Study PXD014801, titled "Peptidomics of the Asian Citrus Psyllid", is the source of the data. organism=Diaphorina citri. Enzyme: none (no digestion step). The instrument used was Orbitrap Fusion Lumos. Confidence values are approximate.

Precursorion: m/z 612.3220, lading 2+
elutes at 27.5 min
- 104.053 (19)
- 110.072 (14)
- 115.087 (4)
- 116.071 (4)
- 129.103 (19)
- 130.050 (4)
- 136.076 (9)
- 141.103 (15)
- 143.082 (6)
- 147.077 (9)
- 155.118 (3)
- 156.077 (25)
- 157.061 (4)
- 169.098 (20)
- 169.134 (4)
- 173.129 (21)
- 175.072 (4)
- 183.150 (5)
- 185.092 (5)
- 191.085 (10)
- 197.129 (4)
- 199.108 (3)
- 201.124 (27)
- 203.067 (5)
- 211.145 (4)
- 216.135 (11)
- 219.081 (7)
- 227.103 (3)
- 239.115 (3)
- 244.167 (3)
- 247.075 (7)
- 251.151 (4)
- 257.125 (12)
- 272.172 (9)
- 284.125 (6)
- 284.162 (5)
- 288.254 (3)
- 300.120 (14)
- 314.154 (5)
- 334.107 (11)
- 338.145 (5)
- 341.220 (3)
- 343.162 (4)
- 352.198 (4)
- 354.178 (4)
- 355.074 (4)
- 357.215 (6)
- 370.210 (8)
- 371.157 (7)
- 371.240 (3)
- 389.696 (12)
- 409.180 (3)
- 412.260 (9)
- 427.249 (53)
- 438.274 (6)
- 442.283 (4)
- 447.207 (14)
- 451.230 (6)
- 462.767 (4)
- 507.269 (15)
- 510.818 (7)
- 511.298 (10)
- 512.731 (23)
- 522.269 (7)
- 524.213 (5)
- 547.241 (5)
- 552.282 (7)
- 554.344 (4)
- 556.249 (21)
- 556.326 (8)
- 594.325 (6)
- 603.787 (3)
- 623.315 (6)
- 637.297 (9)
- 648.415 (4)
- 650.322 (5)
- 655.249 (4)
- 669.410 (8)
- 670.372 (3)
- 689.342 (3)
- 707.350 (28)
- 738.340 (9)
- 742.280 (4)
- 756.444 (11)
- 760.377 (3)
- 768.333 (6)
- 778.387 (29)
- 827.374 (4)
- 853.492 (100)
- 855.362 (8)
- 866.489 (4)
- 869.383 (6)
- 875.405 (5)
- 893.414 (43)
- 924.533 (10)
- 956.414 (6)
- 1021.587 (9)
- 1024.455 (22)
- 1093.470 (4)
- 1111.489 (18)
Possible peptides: {"SDPAPSLNAVPR": "99%"}
Mods: none | Elemental formula: C52H86N16O18 | Monoisotopic mass: 1222.6306 Da | Precursor mass error: -0.9 ppm | Intensity explained: 28% | Bonds covered: 9 of 11 | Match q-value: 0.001 | Order taken from the database: S1-D2, P11-R12
Ions assigned: 175.072 [a2], 203.067 [b2], 272.172 [y2], 284.125 [DPA internal], 300.120 [b3], 343.162 [a4], 370.210 [y7-NH3++], 371.157 [b4], 371.240 [y3], 427.249 [y8++], 442.283 [y4], 462.767 [y9++], 511.298 [y10++], 556.326 [y5], 650.322 [b7-H2O], 669.410 [y6], 756.444 [y7], 853.492 [y8], 924.533 [y9], 1021.587 [y10]